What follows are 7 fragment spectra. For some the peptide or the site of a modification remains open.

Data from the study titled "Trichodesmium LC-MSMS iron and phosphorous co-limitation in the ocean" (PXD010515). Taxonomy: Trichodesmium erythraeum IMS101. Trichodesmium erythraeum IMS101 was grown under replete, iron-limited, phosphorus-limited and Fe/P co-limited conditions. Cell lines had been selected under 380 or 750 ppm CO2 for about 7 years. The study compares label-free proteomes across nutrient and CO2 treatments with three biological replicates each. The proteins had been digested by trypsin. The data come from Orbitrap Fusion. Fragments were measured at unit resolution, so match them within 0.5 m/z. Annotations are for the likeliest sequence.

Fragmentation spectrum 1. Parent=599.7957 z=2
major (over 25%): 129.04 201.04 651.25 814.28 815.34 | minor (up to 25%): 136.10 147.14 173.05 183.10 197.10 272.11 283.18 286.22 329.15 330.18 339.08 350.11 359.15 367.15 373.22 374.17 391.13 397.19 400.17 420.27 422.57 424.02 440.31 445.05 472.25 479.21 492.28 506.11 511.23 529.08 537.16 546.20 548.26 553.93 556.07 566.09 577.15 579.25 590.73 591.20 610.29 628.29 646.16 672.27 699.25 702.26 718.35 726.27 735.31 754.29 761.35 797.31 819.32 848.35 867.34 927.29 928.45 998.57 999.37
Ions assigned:
ion	m/z
imm. Y	136.10
a2	173.05
b2-H2O	183.10
b2	201.04
b3	272.11
b4-H2O	367.15
y3	374.17
y4	537.16
b5	548.26
precursor-H2O++	590.73
y5	651.25
y6-NH3 or a7	797.31
y6	814.28
y6 isotope	815.34
y7	927.29
y8	998.57
y8 isotope	999.37
Match: EAAIYNYAQR, high

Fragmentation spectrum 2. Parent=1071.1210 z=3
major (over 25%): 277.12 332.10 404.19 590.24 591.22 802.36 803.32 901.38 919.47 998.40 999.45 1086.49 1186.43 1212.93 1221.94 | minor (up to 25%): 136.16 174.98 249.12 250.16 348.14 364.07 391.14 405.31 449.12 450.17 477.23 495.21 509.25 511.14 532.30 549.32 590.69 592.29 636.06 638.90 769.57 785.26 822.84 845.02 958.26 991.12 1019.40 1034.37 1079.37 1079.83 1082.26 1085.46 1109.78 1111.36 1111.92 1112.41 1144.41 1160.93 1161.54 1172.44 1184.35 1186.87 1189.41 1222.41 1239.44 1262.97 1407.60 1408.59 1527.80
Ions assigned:
ion	m/z
imm. Y	136.16
y1	174.98
a2	249.12
b2	277.12
b3	348.14
y4	404.19
b4	477.23
y6	590.24
y8-NH3	785.26
y8	802.36
y8 isotope	803.32
y16++	845.02
y9	901.38
y10	998.40
y11	1085.46
y12	1186.43
Match: IYAEM[Oxidation]VGYGM[Oxidation]TC[Carbamidomethyl]DAYHMTSPVPDGEGATR, low / IYAEMVGYGM[Oxidation]TC[Carbamidomethyl]DAYHM[Oxidation]TSPVPDGEGATR, low / IYAEM[Oxidation]VGYGMTC[Carbamidomethyl]DAYHM[Oxidation]TSPVPDGEGATR, very low
Too few site-determining ions to place the modification firmly.

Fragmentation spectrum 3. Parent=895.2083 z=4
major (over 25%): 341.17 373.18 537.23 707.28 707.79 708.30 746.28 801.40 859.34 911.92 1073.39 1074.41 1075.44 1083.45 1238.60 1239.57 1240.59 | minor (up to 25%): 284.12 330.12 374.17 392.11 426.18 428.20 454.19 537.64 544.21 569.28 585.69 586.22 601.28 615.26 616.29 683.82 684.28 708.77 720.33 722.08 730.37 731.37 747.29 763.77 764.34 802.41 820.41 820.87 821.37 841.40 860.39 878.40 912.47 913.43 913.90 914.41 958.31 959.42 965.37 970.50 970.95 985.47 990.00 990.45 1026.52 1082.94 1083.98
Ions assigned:
ion	m/z
y3	373.18
y3 isotope	374.17
b10++	537.23
b5	544.21
b11++ or y17+++	585.69
y5	601.28
b6	615.26
y13++	683.82
b13++	707.28
y6	730.37
b7	746.28
y7	801.40
b15++ or y16++	820.41
b8	859.34
b8 isotope	860.39
y17++	878.40
b17++	912.47
y18++	913.43
y8	914.41
y9	985.47
y20++	1026.52
b10	1073.39
b10 isotope	1074.41
y12	1238.60
y12 isotope	1239.57
Match: [Gln->pyro-Glu]-QTHGHAMIVDPWGLILADTGDKPGVAIAEIDPTR, high

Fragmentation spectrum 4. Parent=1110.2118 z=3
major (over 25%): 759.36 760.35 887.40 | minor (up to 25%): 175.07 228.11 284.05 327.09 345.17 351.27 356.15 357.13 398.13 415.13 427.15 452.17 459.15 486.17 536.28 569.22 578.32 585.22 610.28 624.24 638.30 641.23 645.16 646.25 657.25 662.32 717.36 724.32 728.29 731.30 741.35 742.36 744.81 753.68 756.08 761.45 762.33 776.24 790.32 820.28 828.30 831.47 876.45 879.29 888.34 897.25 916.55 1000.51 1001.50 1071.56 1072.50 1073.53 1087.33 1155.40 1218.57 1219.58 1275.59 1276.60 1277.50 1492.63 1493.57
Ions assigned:
ion	m/z
y1	175.07
y3	345.17
y9++	536.28
b10++	578.32
y10++	610.28
y11++	638.30
b6-H2O	641.23
y5	662.32
y6-H2O or b14++	741.35
y6	759.36
y6 isotope	760.35
b8-NH3	828.30
y7	887.40
y7 isotope	888.34
y8	1000.51
y8 isotope	1001.50
y9	1071.56
y9 isotope	1072.50
y20++	1087.33
b10	1155.40
y10	1218.57
y11	1275.59
y11 isotope	1276.60
b27++	1492.63
Match: LTEDEAVSYFVGGIVQEDTGFALQPWMAVR, fairly high

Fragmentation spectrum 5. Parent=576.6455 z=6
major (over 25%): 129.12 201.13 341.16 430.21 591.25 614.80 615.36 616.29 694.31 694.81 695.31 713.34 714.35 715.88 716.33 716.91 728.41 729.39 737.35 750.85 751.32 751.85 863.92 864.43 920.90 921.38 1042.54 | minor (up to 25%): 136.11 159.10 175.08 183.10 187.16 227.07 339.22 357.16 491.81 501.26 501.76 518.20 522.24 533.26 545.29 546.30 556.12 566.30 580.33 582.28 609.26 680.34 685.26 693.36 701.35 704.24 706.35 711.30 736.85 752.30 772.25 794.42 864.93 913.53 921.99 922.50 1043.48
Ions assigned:
ion	m/z
y1-H2O	129.12
y4	518.20
b5	556.12
b11++	580.33
y11++ or b17+++	614.80
y12++	680.34
b13++	694.31
y13++	715.88
y6	728.41
y6 isotope	729.39
b14++	750.85
b16++	863.92
y8	913.53
b17++	920.90
y9	1042.54
y9 isotope	1043.48
Match: VAQQEKPGAIHIDLPENIAAMSVEGKPLKQDK, high

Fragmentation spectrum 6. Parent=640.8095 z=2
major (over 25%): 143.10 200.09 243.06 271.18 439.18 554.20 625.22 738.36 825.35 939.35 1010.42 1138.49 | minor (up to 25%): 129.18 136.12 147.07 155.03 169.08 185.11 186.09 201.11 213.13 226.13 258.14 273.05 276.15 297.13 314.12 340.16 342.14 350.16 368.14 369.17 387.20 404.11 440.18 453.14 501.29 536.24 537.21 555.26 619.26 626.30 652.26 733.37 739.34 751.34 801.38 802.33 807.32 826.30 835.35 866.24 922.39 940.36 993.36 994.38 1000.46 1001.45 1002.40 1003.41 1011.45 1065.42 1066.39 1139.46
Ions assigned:
ion	m/z
imm. Y	136.12
b2	143.10
y1	147.07
b3	200.09
a4	243.06
y2-H2O	258.14
b4	271.18
y2	276.15
a5	314.12
b5	342.14
y3	439.18
y3 isotope	440.18
y4-H2O	536.24
y4-NH3	537.21
y4	554.20
y4 isotope	555.26
y5	625.22
y5 isotope	626.30
y6	738.36
y6 isotope	739.34
y7-H2O	807.32
y7	825.35
y7 isotope	826.30
y8-NH3	922.39
y8	939.35
y8 isotope	940.36
y9	1010.42
y9 isotope	1011.45
y11	1138.49
y11 isotope	1139.46
Match: AAGAANSLADYEK, high

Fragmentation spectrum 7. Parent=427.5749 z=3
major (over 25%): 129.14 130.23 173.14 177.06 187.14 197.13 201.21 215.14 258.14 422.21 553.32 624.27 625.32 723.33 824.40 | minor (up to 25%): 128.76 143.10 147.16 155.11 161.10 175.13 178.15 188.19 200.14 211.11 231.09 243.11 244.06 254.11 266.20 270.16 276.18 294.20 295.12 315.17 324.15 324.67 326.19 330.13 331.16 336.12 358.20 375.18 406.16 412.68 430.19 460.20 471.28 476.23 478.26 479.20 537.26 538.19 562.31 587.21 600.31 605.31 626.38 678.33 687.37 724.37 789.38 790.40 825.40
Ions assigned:
ion	m/z
y1-H2O	129.14
y1	147.16
a2	215.14
b2	243.11
y2	294.20
y7++	412.68
y3	422.21
b8++	430.19
y4	537.26
y5	624.27
y6	723.33
y7	824.40
y7 isotope	825.40
Match: EITLTVSDKFK, high